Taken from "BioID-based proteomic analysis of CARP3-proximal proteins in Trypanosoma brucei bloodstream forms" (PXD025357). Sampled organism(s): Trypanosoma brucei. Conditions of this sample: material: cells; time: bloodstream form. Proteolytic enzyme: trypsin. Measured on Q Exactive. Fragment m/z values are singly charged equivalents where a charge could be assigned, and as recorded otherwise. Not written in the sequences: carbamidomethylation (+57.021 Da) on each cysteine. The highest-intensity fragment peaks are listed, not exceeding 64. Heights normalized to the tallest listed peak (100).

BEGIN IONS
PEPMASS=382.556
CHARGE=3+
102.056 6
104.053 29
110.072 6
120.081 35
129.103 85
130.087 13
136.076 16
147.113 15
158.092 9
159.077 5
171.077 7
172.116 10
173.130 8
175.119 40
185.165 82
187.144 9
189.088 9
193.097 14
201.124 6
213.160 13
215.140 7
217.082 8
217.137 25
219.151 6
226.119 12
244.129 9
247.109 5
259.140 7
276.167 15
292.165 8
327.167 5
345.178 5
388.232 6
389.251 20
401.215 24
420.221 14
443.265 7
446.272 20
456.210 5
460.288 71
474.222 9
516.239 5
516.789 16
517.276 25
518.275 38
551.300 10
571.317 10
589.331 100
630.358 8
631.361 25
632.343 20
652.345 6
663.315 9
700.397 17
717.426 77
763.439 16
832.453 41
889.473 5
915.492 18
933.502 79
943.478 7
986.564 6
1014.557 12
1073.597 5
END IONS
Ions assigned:
m/z 589.331: y_5
m/z 185.165: a_2
m/z 933.502: y_8
m/z 717.426: y_6
m/z 460.288: y_4
m/z 832.453: y_7
m/z 175.119: y_1
m/z 389.251: y_3
m/z 915.492: y_8-H2O
m/z 700.397: y_6-NH3
m/z 516.789: y_9^2+
m/z 276.167: y_2
m/z 213.160: b_2
m/z 1014.557: y_9-H2O
m/z 571.317: y_5-H2O
m/z 158.092: y_1-NH3
m/z 187.144: LT-CO internal
m/z 474.222: TDKE internal
m/z 189.088: TD-CO internal
m/z 244.129: DK internal
m/z 217.082: TD internal
m/z 173.130: VT-CO internal
m/z 259.140: y_2-NH3
m/z 443.265: y_4-NH3
m/z 215.140: LT internal
m/z 201.124: VT internal
m/z 102.056: imm E
m/z 327.167: TDK-H2O internal
m/z 345.178: TDK internal
Match: LVTDKEALTR
Confidence: confident, 99%
Measured neutral mass: 1144.646 Da
Order not fixed by the main ion series: none